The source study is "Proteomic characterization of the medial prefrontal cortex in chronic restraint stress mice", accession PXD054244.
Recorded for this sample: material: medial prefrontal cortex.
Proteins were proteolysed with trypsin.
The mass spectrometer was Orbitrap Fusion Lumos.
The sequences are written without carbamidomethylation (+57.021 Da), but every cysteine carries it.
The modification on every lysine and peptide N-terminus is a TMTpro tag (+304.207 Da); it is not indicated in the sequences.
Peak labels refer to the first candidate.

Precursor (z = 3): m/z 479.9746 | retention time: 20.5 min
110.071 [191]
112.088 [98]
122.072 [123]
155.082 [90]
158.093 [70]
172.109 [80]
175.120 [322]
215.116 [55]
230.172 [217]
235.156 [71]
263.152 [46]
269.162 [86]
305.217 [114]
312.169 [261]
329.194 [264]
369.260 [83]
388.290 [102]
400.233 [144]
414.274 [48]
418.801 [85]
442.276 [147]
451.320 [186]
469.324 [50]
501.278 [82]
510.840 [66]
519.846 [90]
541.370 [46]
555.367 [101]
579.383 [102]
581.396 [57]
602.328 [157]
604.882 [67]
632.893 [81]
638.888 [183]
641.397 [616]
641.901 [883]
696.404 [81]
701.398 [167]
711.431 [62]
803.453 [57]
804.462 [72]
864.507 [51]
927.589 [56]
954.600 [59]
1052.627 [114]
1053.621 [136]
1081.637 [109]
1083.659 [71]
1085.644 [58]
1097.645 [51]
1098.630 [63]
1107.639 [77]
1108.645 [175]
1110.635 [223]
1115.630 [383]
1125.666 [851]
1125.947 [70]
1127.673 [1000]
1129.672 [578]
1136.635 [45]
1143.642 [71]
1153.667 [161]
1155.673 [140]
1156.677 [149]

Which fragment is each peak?
y1 175.120
y3 329.194
y4 400.233
y5 501.278
y6 602.328
y7 701.398
b1^2 369.260
b2^2 418.801
b3^2 469.324
b4^2 519.846
b5^2 555.367
y1-17 158.093
y2-17 215.116
y3-17 312.169
b4-18^2 510.840
Imm-R-17 112.088
cleaved tag 305.217

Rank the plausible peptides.
KVTTAPGR
Match probability: 99%

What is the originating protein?
High mobility group protein HMG-I/HMG-Y (Hmga1, P17095), residues 74 to 81; the same sequence is also encoded elsewhere (other genes: 1).

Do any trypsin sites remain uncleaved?
The number of missed sites is 1: after K1.